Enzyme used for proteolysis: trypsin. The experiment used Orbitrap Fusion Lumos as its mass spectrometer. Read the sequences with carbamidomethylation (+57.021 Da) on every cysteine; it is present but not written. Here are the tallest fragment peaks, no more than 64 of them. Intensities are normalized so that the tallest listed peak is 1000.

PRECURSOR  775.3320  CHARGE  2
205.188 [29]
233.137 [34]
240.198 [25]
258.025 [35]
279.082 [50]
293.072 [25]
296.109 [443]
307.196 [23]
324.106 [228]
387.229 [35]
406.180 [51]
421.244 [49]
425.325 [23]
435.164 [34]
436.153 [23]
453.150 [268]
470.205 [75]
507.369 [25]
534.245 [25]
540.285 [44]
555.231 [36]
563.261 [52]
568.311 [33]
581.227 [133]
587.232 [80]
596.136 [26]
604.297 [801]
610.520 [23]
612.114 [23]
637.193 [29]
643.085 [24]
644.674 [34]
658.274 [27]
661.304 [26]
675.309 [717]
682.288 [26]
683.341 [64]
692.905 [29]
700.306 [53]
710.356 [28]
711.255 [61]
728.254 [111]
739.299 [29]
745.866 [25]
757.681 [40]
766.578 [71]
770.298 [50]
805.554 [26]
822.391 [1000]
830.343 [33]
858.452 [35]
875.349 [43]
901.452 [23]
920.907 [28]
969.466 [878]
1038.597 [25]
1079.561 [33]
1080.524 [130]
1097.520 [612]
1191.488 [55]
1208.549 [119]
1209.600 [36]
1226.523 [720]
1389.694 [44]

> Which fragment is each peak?
y3 at 406.180, y5 at 604.297, y6 at 675.309, y7 at 822.391, y8 at 969.466, y9 at 1097.520, y10 at 1226.523, b2 at 324.106, b3 at 453.150, b5 at 728.254, b6 at 875.349, y6-NH3 at 658.274, y9-NH3 at 1080.524, y10-H2O at 1208.549, b5-NH3 at 711.255, a2 at 296.109

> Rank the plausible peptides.
CYEQFFAPTCAR
ID confidence: 99%
Lower-ranked matches: -

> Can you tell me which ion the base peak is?
Peak at m/z 822.391, assigned y7: the last 7 residues (FAPTCAR), charge 1+.